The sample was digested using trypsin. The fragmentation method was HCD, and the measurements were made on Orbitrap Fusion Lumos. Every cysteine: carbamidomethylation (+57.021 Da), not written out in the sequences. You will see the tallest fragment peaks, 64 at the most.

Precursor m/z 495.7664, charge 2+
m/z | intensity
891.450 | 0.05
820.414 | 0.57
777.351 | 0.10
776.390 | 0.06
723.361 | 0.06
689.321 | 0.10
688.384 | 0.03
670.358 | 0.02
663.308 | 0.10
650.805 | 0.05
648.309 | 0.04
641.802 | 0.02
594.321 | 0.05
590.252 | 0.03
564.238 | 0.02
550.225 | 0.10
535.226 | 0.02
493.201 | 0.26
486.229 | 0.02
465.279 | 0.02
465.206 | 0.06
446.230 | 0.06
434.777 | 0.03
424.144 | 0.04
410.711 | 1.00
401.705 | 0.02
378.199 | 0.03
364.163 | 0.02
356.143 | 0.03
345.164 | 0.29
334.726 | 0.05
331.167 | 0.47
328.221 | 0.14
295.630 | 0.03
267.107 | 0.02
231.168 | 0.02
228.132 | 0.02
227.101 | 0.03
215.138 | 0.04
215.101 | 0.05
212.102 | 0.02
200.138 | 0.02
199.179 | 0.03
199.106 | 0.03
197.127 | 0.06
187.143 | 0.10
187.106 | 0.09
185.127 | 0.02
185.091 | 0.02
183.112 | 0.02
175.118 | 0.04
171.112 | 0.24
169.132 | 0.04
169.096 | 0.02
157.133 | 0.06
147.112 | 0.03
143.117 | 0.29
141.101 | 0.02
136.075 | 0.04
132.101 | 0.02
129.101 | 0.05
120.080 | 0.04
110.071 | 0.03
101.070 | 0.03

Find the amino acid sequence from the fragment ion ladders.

A neutral mass of 989.518 Da follows from the precursor at m/z 495.7664 with charge 2+.

y ions read from the C-terminal end; the starting point is water plus a proton (19.018):
y1 132.101: +113.083 = L/I
y2 231.168: +99.067 = V
y3 328.221: +97.053 = P
y4 465.279: +137.058 = H
y5 594.321: +129.042 = E
y6 723.361: +129.040 = E
y7 820.414: +97.053 = P
y8 891.450: +71.036 = A
The whole peptide (MH+) lies 99.08 above the last y ion, matching V

b ladder from the N-terminus, baseline proton = 1.007:
b2 171.112: +170.105 = tentatively A + V, or G + L/I, order unknown
b? 663.308: +492.196 = an unresolved gap
Remaining mass between the last b ion and MH+ - H2O: 309.21 = an unresolved gap

Match: VAPEEHPVL, calculated mass 989.518 Da. Telling L from I takes more than these masses.

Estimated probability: 99%
Matched peaks: 410.71 = y7 2+, 820.41 = y7, 143.12 = a2, 493.20 = PEEH internal, 171.11 = b2, 328.22 = y3, 689.32 = PEEHPV internal, 663.31 = b6, 723.36 = y6, 197.13 = PV internal, 446.23 = y8 2+, 891.45 = y8, 594.32 = y5, 169.13 = PV-CO internal, 590.25 = PEEHP internal, 356.14 = PEE internal, 227.10 = PE internal, 110.07 = immonium H, 199.11 = PE-CO internal, 267.11 = EH internal, 231.17 = y2, 465.28 = y4, 132.10 = y1, 141.10 = AP-CO internal, 401.71 = y7-H2O 2+, 169.10 = AP internal